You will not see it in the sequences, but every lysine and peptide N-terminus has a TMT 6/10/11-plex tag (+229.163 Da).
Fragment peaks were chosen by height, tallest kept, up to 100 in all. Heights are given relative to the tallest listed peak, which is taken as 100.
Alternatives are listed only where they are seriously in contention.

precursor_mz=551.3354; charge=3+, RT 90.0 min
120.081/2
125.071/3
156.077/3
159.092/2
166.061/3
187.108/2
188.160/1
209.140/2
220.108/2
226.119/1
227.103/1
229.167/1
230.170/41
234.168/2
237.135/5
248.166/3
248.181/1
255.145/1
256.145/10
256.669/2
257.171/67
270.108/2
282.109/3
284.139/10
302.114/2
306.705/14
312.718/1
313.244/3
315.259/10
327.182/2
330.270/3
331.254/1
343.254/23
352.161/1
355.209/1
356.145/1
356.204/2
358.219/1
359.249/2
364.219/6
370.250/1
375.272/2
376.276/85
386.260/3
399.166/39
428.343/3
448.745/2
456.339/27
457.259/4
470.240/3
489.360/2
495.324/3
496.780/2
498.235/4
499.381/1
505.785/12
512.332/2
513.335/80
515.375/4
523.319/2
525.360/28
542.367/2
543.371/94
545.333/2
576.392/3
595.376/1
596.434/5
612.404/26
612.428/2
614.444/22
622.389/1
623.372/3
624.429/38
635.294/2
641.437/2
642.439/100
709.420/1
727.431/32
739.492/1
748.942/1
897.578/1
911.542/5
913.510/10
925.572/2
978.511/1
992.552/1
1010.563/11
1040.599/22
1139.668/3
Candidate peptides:
#1 IISVPWDVHK (prob. 0.99)
Modified residues: only the fixed ones
Elemental formula: C73[13C]8H128N16[15N]2O18
Precursor error: -1.2 ppm
Species: Drosophila melanogaster
Neutral mass: 1650.984 Da
Order taken from the database: none
Peak identities: 376.28 [y1] | 513.34 [y2] | 257.17 [y2²⁺] | 612.40 [y3] | 306.71 [y3²⁺] | 727.43 [y4] | 364.22 [y4²⁺] | 913.51 [y5] | 457.26 [y5²⁺] | 1010.56 [y6] | 505.79 [y6²⁺] | 343.25 [b1] | 456.34 [b2] | 543.37 [b3] | 642.44 [b4] | 739.49 [b5] | 925.57 [b6] | 1040.60 [b7] | 1139.67 [b8] | 359.25 [y1-NH3] | 495.32 [y2-H2O] | 595.38 [y3-NH3] | 709.42 [y4-H2O] | 448.75 [y5-NH3²⁺] | 992.55 [y6-H2O] | 496.78 [y6-H2O²⁺] | 525.36 [b3-H2O] | 624.43 [b4-H2O] | 315.26 [a1] | 428.34 [a2] | 515.38 [a3] | 614.44 [a4] | 897.58 [a6] | 545.33 [precursor-H2O³⁺] | 187.11 [int(SV)] | 209.14 [int(VH-CO)] | 237.14 [int(VH)] | 256.15 [int(PW-CO)] | 284.14 [int(PW)] | 302.11 [int(WD)] | 352.16 [int(DVH)] | 399.17 [int(PWD)] | 470.24 [int(SVPW)] | 498.24 [int(VPWD)] | 635.29 [int(PWDVH)] | 159.09 [Imm-W] | 230.17 [cleaved tag]

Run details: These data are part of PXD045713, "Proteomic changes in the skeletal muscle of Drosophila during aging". The material is from Drosophila melanogaster. Sample conditions: run type: fraction series; strain: w1118; material: thorax (skeletal muscle), male; mixed conditions: age 1 week and 8 weeks; fraction: 14. Protease used: trypsin. The mass spectrometer used was Orbitrap Fusion, with HCD as the fragmentation method.